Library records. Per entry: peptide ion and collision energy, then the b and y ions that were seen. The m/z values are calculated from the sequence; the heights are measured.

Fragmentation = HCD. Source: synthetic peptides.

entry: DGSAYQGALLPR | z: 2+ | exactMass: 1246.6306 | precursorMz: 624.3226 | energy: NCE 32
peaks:
173.056|10 (b(2))
175.119|6 (y(1))
260.088|29 (b(3))
272.172|45 (y(2))
331.125|15 (b(4))
377.732|3 (y(7)^2)
385.256|23 (y(3))
459.264|2 (y(8)^2)
494.188|6 (b(5))
498.340|19 (y(4))
569.377|12 (y(5))
622.247|1 (b(6))
626.398|100 (y(6))
679.268|1 (b(7))
750.305|1 (b(8))
754.457|85 (y(7))
863.389|2 (b(9))
917.520|69 (y(8))
988.557|18 (y(9))
1075.589|2 (y(10))

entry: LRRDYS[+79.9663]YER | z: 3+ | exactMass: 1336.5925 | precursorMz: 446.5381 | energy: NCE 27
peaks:
175.119|28 (y(1))
213.650|5 (b(3)^2)
271.164|100 (b(4)^2)
304.162|9 (y(2))
352.696|13 (b(5)^2)
436.195|2 (b(6)^2)
467.225|36 (y(3))
534.711|1 (y(7)^2)
582.248|9 (b(8)^2)
634.223|3 (y(4))
797.287|3 (y(5))

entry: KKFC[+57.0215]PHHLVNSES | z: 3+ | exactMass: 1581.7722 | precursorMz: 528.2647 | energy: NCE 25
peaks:
106.050|30 (y(1))
129.102|4 (b(2)^2)
235.092|4 (y(2))
322.124|3 (y(3))
524.779|7 (b(8)^2)
574.313|25 (b(9)^2)
631.335|38 (b(10)^2)
663.798|4 (y(11)^2)
674.851|38 (b(11)^2)
739.372|100 (b(12)^2)

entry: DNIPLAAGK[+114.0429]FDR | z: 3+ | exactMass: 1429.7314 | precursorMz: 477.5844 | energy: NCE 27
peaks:
175.119|4 (y(1))
230.077|65 (b(2))
290.146|2 (y(2))
340.180|1 (y(4)^2)
343.161|6 (b(3))
368.690|4 (y(5)^2)
404.209|5 (y(6)^2)
437.214|7 (y(3))
439.728|6 (y(7)^2)
496.270|8 (y(8)^2)
544.796|100 (y(9)^2)
601.338|13 (y(10)^2)
679.352|2 (y(4))
736.374|15 (y(5))
807.411|18 (y(6))
878.448|40 (y(7))
991.532|10 (y(8))
1088.585|1 (y(9))